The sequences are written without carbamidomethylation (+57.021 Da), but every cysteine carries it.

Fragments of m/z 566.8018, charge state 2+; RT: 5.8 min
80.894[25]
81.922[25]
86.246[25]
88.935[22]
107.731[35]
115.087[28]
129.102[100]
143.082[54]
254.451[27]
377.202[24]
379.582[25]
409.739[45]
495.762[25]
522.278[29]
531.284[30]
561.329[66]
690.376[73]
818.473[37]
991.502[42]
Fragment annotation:
ion	m/z
y5	561.329
y6 +E	690.376
y7 +K	818.473
y7²⁺	409.739
y9²⁺ +GD	495.762
y10²⁺ +A	531.284
b2 +AA	143.082
y10-H2O²⁺	522.278
a2	115.087
Best match: AAGDKEAITTR
Confidence in the match: 0.99
Modified residues: none
Precursor mass error: +0.6 ppm
Share of listed intensity explained: 53%
Bond coverage: 5 of 10
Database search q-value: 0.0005
Protein: asparagine--tRNA ligase (ASPBRDRAFT_37760, A0A1L9UV53)
Position in protein: 231-241
Species: Aspergillus brasiliensis
Order not fixed by the main ion series: G3-D4, A7-R11

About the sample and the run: The sample is from Aspergillus brasiliensis CBS 101740. Experimental condition: strain: CBS 101740; material: conidia; treatment: pulsed light; dose: 1.24 J/cm2. Cleaved with trypsin. The instrument was Q Exactive HF.